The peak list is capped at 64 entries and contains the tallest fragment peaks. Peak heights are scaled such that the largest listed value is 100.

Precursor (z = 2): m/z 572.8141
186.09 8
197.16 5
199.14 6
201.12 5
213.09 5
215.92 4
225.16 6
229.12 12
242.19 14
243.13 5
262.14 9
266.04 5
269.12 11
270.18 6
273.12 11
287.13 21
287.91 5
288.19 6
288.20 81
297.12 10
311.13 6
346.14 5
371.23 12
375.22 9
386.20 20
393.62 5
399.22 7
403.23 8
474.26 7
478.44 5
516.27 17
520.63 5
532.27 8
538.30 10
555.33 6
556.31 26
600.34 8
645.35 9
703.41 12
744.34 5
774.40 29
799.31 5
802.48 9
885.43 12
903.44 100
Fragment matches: internal DL-CO (201.12), b2-NH3 (225.16), internal DL (229.12), b2 (242.19), internal EL (243.13), y2 (288.20), b3 (371.23), y3-NH3 (386.20), y3 (403.23), y8++ (516.27), y4 (532.27), y5 (645.35), y6 (774.40), y7-H2O (885.43), y7 (903.44)
Matches:
#1 LKEELEDLR [very high, 99%]
Mods: none | Precursor mass error: +0.1 ppm | Bond coverage: 7 of 8 | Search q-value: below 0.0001 | Protein's organism: Chlorobaculum tepidum | Residues the ladder does not order: L8-R9

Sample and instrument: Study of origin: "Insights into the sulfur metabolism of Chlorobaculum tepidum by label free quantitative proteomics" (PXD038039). The sample was prepared from Chlorobaculum tepidum TLS. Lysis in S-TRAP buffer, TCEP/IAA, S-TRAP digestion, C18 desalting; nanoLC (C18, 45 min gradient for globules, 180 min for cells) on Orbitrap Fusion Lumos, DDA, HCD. The protease here was trypsin. Spectra were acquired by HCD fragmentation.